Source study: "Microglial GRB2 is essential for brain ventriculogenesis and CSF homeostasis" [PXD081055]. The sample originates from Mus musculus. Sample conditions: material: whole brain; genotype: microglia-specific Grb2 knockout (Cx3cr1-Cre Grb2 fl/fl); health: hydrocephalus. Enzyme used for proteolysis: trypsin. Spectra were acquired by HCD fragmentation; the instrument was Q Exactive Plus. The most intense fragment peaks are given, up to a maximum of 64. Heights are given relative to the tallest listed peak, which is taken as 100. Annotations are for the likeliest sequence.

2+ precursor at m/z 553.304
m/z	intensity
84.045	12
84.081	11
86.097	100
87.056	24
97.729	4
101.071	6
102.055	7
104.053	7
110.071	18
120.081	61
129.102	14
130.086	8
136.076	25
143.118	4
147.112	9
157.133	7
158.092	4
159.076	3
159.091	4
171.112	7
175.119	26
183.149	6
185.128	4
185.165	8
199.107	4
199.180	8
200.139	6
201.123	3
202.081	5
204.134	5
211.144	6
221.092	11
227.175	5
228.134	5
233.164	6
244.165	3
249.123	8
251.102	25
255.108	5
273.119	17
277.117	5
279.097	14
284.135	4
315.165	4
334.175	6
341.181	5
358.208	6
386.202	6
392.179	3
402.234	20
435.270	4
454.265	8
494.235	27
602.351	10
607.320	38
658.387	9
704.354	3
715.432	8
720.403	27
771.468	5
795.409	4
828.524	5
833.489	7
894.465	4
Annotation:
86.097 immonium L/I
87.056 immonium N
120.081 immonium F
143.118 LG-CO internal
158.092 y1-NH3
159.076 b2
171.112 LG internal
175.119 y1
199.180 LL-CO internal
200.139 NL-CO internal
202.081 SN internal
227.175 LL internal
228.134 NL internal
255.108 b3-H2O
273.119 b3
315.165 SNL internal
358.208 a4
386.202 b4
494.235 y4
607.320 y5
720.403 y6
833.489 y7
Interpretation: ASNLLLGFDR - near certain, 99%
Theoretical neutral mass: 1104.5928 Da
Bond coverage: 6 of 9
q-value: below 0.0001
Protein: Sortilin-related receptor (Sorl1, O88307)
Taxon: Mus musculus
Order not fixed by the main ion series: A1-S2, G7-D9